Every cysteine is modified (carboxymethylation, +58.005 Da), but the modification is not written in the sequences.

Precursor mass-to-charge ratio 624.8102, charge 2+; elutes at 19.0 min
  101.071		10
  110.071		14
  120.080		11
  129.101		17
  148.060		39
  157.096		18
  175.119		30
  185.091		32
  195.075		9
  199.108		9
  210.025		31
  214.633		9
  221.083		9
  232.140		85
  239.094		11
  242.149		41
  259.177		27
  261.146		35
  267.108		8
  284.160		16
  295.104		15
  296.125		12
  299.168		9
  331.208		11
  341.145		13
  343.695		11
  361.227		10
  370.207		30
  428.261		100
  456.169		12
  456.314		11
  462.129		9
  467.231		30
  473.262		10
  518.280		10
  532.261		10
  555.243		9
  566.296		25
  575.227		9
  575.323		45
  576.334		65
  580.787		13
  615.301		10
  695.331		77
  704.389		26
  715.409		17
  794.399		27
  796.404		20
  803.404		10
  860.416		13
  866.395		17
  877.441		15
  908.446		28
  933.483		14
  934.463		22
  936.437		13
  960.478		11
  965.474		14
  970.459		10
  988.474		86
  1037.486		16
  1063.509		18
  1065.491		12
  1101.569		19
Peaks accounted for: y1 +E at 148.060 | y2 +L at 261.146 | b4 at 456.314 | b7 +ADC at 803.404 | b8 +G at 860.416 | b9 +Q at 988.474 | b10 +L at 1101.569 | b9-H2O at 970.459 | a9 at 960.478 | Q immonium at 101.071
Peptide call: KITIADCGQLE
P(correct): 0.99
Modifications: only the fixed ones; Error: -0.7 ppm; Matched intensity: 17%; Bond coverage: 5 of 10; Organism: Homo sapiens; Observed mass: 1247.606 Da; Order not shown by the fragments: K1-I4, A5-C7

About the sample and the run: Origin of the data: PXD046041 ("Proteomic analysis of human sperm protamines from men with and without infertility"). The sample comes from Homo sapiens. Conditions of this sample: material: sperm; extract: acid-extracted protamines, gel bands of protamine 1 and 2. The enzyme used for digestion was trypsin. Data acquired on Orbitrap Fusion Lumos.